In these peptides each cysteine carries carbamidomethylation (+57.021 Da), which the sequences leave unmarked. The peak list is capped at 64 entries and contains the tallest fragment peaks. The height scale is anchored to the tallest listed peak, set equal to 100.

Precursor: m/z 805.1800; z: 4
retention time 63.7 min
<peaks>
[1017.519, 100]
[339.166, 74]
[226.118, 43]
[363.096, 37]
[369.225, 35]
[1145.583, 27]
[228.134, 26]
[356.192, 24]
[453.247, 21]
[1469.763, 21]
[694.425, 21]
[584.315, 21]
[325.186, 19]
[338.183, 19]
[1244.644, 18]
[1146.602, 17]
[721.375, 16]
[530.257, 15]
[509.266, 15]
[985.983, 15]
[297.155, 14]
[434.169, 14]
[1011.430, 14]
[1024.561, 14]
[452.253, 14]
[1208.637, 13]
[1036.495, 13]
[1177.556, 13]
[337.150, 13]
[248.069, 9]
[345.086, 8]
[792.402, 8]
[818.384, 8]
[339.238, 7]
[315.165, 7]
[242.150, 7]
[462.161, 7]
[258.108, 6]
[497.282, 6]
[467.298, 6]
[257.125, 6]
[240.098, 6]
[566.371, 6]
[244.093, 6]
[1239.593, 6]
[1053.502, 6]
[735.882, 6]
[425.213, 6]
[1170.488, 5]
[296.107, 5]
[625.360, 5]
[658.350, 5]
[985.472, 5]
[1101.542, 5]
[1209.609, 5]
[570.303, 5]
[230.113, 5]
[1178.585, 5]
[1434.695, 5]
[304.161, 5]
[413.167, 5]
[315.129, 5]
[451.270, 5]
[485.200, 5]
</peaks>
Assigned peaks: y3+ 369.23, y4+ 497.28, y5+ 584.32, y6+ 721.38, y7+ 792.40, y9+ 1017.52, y9++ 509.27, y10+ 1145.58, y11+ 1244.64, y13+ 1469.76, y20++ 1146.60, b2+ 228.13, b3+ 356.19, y18-H2O++ 1024.56, b3-H2O+ 338.18, b3-NH3+ 339.17, b4-H2O+ 451.27, b4-NH3+ 452.25, b9-H2O+ 1036.50, internal QP 226.12, internal QE-CO 230.11, internal QE-H2O 240.10, internal QL 242.15, internal QQ 257.13, internal QE 258.11, internal PQA 297.16, internal VQP 325.19, internal PLK 339.24, internal QPQA 425.21, internal QVQP 453.25, internal PLKQ 467.30, internal PLKQVQ 694.43
Peptide matches:
  QVQLQQEAEPLKQVQPQVQPQAHSQPPR isolated at M+1 - 90%
Mods: none | Chemical formula: C139H226N44O44 | Monoisotopic mass: 3215.6800 Da | Intensity explained: 70% | From protein: Cip1-interacting zinc finger protein (CIZ1, Q9ULV3) | Organism: Homo sapiens

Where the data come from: Taxonomy: Homo sapiens. The sample: material: cultured cells; fraction: HILIC fraction 14. The protein sample was treated with trypsin for digestion. Fragmentation mode: HCD.